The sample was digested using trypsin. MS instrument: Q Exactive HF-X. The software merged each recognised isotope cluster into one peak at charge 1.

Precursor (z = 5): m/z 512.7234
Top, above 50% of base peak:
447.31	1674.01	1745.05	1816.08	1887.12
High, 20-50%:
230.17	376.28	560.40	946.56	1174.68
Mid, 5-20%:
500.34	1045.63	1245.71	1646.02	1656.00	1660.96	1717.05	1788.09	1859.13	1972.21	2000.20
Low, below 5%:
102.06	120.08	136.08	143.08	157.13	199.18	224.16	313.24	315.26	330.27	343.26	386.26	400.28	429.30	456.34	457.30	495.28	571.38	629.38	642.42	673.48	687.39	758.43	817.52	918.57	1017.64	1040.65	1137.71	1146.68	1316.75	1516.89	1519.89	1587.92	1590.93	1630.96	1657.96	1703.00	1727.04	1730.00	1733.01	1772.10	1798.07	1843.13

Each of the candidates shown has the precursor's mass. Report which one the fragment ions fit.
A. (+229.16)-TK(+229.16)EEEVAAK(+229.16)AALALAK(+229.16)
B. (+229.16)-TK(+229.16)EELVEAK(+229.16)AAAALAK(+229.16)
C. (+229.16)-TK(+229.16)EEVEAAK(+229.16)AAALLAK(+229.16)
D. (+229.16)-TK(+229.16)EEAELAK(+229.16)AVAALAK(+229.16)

C fits best.

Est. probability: 99%
Ions assigned:
b11: 1816.08
b12: 1887.12
b10: 1745.05
y2: 447.31
b9: 1674.01
y1: 376.28
b4: 946.56
intact tag: 230.17
y3: 560.40
b6: 1174.68
b5: 1045.63
b7: 1245.71
a12: 1859.13
a11: 1788.09
b13: 2000.20
a10: 1717.05
a13: 1972.21
a9: 1646.02
b9-H2O: 1656.00
int. AAK(+229.16): 500.34
b8: 1316.75
b3: 817.52
a5: 1017.64
a4: 918.57
y2-H2O: 429.30
imm(E): 102.06
b10-H2O: 1727.04
int. AAK(+229.16)A: 571.38
b11-H2O: 1798.07
a6: 1146.68
y4: 673.48
int. AA: 143.08
int. EAAK(+229.16): 629.38
y2 2+: 224.16